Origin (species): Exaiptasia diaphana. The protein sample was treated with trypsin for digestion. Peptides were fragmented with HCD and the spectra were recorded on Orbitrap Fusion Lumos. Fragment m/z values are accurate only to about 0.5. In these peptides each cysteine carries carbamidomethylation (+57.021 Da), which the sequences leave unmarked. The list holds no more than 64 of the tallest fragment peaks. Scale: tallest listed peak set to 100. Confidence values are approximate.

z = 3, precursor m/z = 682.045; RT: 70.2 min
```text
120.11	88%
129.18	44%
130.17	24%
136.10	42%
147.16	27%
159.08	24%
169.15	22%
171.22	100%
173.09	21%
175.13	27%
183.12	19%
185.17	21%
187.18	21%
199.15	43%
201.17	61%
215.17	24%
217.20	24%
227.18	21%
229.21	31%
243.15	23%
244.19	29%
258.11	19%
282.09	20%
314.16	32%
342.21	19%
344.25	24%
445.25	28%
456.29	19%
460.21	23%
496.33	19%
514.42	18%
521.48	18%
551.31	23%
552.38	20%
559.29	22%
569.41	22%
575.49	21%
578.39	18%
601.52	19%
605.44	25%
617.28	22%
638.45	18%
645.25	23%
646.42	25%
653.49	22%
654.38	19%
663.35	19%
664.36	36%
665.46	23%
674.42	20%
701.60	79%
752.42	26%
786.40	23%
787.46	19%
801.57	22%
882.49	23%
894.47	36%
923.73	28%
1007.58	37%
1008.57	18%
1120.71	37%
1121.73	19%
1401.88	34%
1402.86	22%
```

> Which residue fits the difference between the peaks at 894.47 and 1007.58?
The residue matching the gap of 113.11 is leucine or isoleucine (L/I), residue mass 113.08.

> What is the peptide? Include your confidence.
VVDLDTPALLIDLDKFEK
How sure: secure, 99%

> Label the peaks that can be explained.
147.16: y_1
551.31: y_4
894.47: y_7
1007.58: y_8
1120.71: y_9
617.28: y_10(2+)
1401.88: y_12
701.60: y_12(2+)
752.42: y_13(2+)
923.73: y_16(2+)
199.15: b_2
314.16: b_3
129.18: y_1-18
258.11: y_2-18
171.22: a_2
120.11: imm(F)
1008.57: y_8 M+1
1121.73: y_9 M+1
1402.86: y_12 M+1